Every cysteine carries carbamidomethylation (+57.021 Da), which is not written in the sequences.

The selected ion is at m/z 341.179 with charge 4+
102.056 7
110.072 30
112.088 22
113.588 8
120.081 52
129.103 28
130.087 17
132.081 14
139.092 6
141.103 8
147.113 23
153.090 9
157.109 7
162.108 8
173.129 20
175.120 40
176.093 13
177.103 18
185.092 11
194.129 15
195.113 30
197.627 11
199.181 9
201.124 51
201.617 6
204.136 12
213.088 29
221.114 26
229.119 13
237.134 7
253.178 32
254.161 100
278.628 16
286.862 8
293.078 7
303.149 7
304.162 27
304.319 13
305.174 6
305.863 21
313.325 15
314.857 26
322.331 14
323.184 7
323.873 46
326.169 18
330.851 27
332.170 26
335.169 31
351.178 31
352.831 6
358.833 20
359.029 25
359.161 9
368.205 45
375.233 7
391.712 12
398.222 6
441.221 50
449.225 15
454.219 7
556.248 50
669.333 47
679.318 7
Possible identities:
1. RPNPDILDHER | 99%
Formula: C57H92N20O19 | Monoisotopic mass: 1360.6848 Da | Share of listed intensity explained: 54% | Bonds covered: 9 of 10 | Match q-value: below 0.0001 | From protein: Serine/arginine repetitive matrix protein 2 (SRRM2, Q9UQ35) | Protein positions: 52-62 | Measured neutral mass: 1360.687 Da | Stretches of unproven order: R1-P2
Assigned peaks: 102.056 (Imm-E), 110.072 (Imm-H), 112.088 (Imm-R-NH3), 157.109 (y1-H2O+), 175.120 (y1+), 176.093 (b3-NH3++), 185.092 (int. PD-CO), 201.124 (int. DI-CO), 213.088 (int. PD), 221.114 (y3++), 229.119 (int. DI), 237.134 (b2-NH3+), 254.161 (b2+), 278.628 (y4++), 304.162 (y2+), 326.169 (y5-H2O++), 332.170 (y8+++), 335.169 (y5++), 351.178 (b3-NH3+), 368.205 (b3+), 391.712 (y6++), 441.221 (y3+), 449.225 (y7++), 556.248 (y4+), 669.333 (y5+)

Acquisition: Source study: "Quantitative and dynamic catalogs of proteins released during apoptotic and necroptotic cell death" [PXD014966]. Organism: Homo sapiens. Conditions of this sample: time: 3 h; method: label-free. Digestion enzyme: trypsin. These are HCD spectra.